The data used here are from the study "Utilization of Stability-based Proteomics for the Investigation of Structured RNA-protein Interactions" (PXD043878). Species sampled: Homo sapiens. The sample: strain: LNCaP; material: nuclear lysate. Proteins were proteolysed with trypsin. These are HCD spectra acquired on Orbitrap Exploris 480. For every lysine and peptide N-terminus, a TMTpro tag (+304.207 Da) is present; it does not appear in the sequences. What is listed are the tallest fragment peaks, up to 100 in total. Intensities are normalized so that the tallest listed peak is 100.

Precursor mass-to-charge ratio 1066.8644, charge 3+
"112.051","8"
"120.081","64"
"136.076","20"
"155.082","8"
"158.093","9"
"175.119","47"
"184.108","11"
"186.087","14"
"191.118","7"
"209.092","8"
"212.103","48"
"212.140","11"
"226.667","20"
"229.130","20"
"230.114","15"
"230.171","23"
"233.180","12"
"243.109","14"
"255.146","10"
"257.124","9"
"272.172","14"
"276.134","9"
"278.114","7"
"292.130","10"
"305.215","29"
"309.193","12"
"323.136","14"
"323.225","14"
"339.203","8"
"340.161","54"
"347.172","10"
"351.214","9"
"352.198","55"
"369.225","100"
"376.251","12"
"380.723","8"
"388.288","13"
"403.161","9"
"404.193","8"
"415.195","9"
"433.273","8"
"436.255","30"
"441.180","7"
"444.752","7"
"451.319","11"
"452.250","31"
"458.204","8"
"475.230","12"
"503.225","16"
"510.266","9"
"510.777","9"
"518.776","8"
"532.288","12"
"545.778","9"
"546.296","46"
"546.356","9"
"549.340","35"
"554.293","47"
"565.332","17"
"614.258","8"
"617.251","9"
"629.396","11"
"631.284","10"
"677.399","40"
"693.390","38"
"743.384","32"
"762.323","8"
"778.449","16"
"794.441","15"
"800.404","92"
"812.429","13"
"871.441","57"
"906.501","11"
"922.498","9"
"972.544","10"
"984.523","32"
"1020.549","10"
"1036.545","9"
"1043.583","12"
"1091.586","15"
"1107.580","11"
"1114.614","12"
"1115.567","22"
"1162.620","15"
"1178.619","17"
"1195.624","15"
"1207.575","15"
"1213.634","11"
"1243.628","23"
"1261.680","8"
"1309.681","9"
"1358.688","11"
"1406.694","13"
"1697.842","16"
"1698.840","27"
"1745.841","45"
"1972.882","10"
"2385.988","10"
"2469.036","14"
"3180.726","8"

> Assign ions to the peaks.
{"Imm-F": 120.081, "Imm-Y": 136.076, "int. GP": 155.082, "y1-NH3": 158.093, "y1": 175.119, "int. PN-CO": 184.108, "int. NA": 186.087, "int. PN": 212.103, "int. QT": 230.114, "int. QN": 243.109, "y2-NH3": 255.146, "int. NAA": 257.124, "y2": 272.172, "int. FQ": 276.134, "int. GGY": 278.114, "int. QY": 292.130, "tag ion": 305.215, "int. LAGP": 339.203, "int. QPN": 340.161, "int. AFQ": 347.172, "y3-H2O": 351.214, "y3-NH3": 352.198, "y3": 369.225, "int. NAAF": 404.193, "int. TQNA": 415.195, "b1": 452.250, "int. PNQY": 503.225, "y4": 532.288, "b2": 565.332, "b3-CH4SO": 629.396, "int. PNQYQ": 631.284, "b3": 693.390, "y7": 743.384, "int. PNQYQM": 762.323, "b4": 794.441, "y8": 800.404, "y9": 871.441, "b5": 922.498, "b6-CH4SO": 972.544, "y10": 984.523, "b6": 1036.545, "b7-CH4SO": 1043.583, "b7": 1107.580, "b8-CH4SO": 1114.614, "y11": 1115.567, "b8": 1178.619, "y12": 1243.628, "b9-CH4SO": 1261.680, "y13": 1406.694, "y16": 1745.841}

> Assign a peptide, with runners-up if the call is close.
{"M[Oxidation]LQTQNAAFQPNQYQMLAGPGGYPPR": "high"}

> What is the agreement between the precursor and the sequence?
The deviation from the calculated m/z of 1066.8643 is +0.1 ppm.

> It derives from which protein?
5'-3' exoribonuclease 2 (XRN2, Q9H0D6), residues 896 to 921.

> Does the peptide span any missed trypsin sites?
The peptide contains none.

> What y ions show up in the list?
y1, y2, y3, y4, y7, y8, y9, y10, y11, y12, y13 and y16.